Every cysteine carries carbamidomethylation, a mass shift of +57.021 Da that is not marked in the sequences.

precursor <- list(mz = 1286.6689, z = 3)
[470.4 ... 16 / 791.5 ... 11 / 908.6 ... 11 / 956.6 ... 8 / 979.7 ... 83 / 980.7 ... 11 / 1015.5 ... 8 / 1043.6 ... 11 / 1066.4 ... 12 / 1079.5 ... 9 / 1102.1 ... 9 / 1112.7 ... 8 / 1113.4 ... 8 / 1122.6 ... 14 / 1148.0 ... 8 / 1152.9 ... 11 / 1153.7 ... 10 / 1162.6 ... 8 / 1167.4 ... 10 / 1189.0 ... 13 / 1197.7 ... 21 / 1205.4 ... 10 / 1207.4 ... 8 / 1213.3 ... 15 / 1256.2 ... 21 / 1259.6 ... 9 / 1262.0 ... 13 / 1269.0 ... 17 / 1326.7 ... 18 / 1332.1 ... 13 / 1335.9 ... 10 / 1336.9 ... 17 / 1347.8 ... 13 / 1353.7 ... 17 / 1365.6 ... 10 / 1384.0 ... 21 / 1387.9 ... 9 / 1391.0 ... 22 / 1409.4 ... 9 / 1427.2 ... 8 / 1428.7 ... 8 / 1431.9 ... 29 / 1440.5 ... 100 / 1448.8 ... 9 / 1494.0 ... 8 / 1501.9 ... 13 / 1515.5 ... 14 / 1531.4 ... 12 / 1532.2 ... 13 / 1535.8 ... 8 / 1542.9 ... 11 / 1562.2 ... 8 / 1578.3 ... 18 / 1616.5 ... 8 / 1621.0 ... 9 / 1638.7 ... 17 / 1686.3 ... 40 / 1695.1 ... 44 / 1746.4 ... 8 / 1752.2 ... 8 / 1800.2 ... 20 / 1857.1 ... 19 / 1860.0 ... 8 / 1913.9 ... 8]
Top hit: GVAEVINDYRETGESQYLQQLQEEVPEGLIPLLK [90%]
Monoisotopic mass: 3856.9735 Da
Precursor error: +3.0 ppm
Share of listed intensity explained: 44%
Organism: Staphylococcus aureus
Stretches of unproven order: G1-T12, G13-S15, Q16-Y17, L18-L21, P26-L29, P31-L32, L33-K34
Annotation:
- 1440.5: b25(2+)
- 979.7: y9
- 1695.1: b30(2+)
- 1686.3: b30-H2O(2+)
- 1391.0: b24(2+)
- 1197.7: b21(2+)
- 1256.2: y22(2+)
- 1800.2: b32(2+)
- 1638.7: b29(2+)
- 1336.9: y12
- 470.4: y4
- 1347.8: b12
- 980.7: y9 M+1
- 1621.0: b15
- 956.6: b17(2+)

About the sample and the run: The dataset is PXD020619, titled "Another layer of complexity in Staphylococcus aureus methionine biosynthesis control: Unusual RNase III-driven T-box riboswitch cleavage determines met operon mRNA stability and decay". Sample source (organism): Staphylococcus aureus subsp. aureus str. Newman. Proteolytic enzyme: trypsin. MS/MS fragmentation: CID. The fragment scans are low resolution (about ±0.5 m/z).